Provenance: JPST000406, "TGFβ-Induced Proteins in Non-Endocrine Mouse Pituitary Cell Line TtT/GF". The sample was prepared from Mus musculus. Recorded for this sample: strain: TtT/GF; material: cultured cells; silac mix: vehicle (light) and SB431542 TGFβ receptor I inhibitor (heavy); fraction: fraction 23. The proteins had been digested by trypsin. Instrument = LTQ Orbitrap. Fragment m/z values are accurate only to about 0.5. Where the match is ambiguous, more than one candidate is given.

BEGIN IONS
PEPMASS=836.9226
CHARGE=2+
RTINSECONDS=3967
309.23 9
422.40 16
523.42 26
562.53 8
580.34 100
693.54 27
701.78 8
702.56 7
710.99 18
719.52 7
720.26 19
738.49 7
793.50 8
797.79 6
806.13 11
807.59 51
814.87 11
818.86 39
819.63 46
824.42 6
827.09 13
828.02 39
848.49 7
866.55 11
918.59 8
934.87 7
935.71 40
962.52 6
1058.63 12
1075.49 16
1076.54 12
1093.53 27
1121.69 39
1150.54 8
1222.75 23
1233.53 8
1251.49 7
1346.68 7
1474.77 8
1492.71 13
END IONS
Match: FSSETWQNLGTLQR(+6.02) (prob. 99%)
Monoisotopic mass: 1671.8312 Da; Precursor error: -0.3 ppm; Bond coverage: 10 of 13; From protein: Putative protein-lysine deacylase ABHD14B (Abhd14b, Q8VCR7); Position in protein: 43-56
Annotated peaks:
309.23	y2
422.40	y3
523.42	y4
580.34	y5
693.54	y6
807.59	y7
935.71	y8
1121.69	y9
1222.75	y10
738.49	b6
866.55	b7
1093.53	b9
1150.54	b10
1492.71	b13
562.53	y5-18
918.59	y8-17
710.99	y12-18^2
848.49	b7-18
962.52	b8-18
1075.49	b9-18
1233.53	b11-18
1346.68	b12-18
1474.77	b13-18
720.26	y12^2 or b6-18
828.02	precursor-18^2